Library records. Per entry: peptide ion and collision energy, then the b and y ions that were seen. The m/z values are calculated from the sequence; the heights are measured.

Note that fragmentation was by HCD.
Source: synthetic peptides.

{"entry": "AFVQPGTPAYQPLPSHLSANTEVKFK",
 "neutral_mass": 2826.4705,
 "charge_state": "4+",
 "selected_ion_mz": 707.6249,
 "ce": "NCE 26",
 "mass": [219.113,294.181,318.181,446.240,556.642,701.362,709.713,729.391,794.753,834.459,869.452,870.462,980.020,1023.547,1064.065],
 "RelativeIntensity": [0.26,0.04,0.13,0.13,0.04,0.09,0.13,0.48,0.35,1.00,0.13,0.04,0.04,0.04,0.13],
 "assignment": ["b2","y2","b3","b4","y15^3+","b7","y19^3+","y13^2+","y22^3+","y15^2+","b9","y24^3+","y17^2+","y9","y19^2+"]}

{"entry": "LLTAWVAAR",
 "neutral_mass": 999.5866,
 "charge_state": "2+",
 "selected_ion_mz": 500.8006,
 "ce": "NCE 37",
 "mass": [175.119,227.175,246.156,301.674,317.193,328.223,416.262,602.341,673.378,774.426,887.510],
 "RelativeIntensity": [0.22,0.26,0.05,0.01,0.19,0.06,0.34,0.57,0.36,1.00,0.11],
 "assignment": ["y1","b2","y2","y5^2+","y3","b3","y4","y5","y6","y7","y8"]}

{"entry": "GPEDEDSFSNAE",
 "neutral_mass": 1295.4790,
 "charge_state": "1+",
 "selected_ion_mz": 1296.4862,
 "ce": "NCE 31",
 "mass": [155.081,219.098,284.124,333.140,399.151,420.173,528.194,567.241,643.221,730.253,877.321,964.353,1078.396,1149.433],
 "RelativeIntensity": [0.27,0.07,0.46,0.11,1.00,0.20,0.55,0.07,0.77,0.38,0.29,0.21,0.14,0.28],
 "assignment": ["b2","y2","b3","y3","b4","y4","b5","y5","b6","b7","b8","b9","b10","b11"]}

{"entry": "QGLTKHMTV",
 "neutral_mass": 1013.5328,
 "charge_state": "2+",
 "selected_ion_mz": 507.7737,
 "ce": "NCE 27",
 "mass": [186.087,219.134,299.171,350.174,398.710,443.744,449.234,487.233,615.328,716.376,796.413,829.460,886.482],
 "RelativeIntensity": [0.20,1.00,0.30,0.20,0.20,0.20,0.70,0.30,0.20,0.50,0.30,0.20,0.20],
 "assignment": ["b2","y2","b3","y3","b7^2+","y8^2+","b8^2+","y4","y5","y6","b7","y7","y8"]}

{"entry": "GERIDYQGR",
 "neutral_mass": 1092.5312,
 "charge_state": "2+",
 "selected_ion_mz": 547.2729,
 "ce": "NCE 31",
 "mass": [175.119,187.071,232.140,343.172,360.199,367.677,376.190,454.241,456.257,518.762,523.262,571.283,638.289,734.347,751.373,862.405,919.427],
 "RelativeIntensity": [0.17,0.13,0.09,0.23,0.07,0.01,0.03,0.48,0.03,0.01,1.00,0.88,0.40,0.17,0.39,0.20,0.16],
 "assignment": ["y1","b2","y2","b3","y3","b6^2+","y6^2+","y7^2+","b4","y8^2+","y4","b5","y5","b6","y6","b7","b8"]}

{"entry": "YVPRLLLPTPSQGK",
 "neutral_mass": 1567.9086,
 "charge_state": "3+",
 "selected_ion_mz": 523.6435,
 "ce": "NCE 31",
 "mass": [147.113,204.134,258.642,263.139,332.193,357.693,371.734,419.225,516.278,617.325,629.377,653.896,703.430,714.378,742.461,855.545,1053.630],
 "RelativeIntensity": [0.04,0.05,0.07,0.18,0.04,0.19,0.02,0.08,0.73,0.11,0.05,1.00,0.04,0.44,0.31,0.40,0.03],
 "assignment": ["y1","y2","y5^2+","b2","y3","y7^2+","b6^2+","y4","y5","y6","b5","y12^2+","y13^2+","y7","b6","b7","y10"]}

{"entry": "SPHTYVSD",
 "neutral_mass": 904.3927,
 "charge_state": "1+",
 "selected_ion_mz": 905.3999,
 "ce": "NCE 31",
 "mass": [322.151,423.199,586.262,685.330,721.315],
 "RelativeIntensity": [0.40,0.52,0.41,0.53,1.00],
 "assignment": ["b3","b4","b5","b6","y6"]}